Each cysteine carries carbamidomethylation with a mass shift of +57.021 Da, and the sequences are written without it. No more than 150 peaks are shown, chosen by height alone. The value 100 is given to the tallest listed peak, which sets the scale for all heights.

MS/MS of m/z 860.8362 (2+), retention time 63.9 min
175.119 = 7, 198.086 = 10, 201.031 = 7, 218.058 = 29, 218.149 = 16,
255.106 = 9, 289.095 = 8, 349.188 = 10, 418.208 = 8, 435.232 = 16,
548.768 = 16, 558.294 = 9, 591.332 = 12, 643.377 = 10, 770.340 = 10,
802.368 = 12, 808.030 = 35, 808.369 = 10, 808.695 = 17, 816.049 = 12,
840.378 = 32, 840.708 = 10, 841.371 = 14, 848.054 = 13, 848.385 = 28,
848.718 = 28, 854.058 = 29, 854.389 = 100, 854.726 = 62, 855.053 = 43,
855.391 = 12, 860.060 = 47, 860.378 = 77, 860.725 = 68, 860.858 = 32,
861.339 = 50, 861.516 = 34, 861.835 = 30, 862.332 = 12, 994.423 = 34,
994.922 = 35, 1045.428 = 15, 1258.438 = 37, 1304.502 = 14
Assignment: GCAQCVWVCDNMAK + a sodium ion in place of a proton (+21.982 Da) (site open) (90%)
Measured neutral mass: 1719.658 Da
Fragment matches: b10 (1258.438), b2 (218.058), y2 (218.149), y8 (1045.428), y10 (1304.502), y3 (349.188), b3 (289.095)

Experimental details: Biological source: Nitrospira marina Nb-295. For digestion, trypsin was used. Instrument | Q Exactive.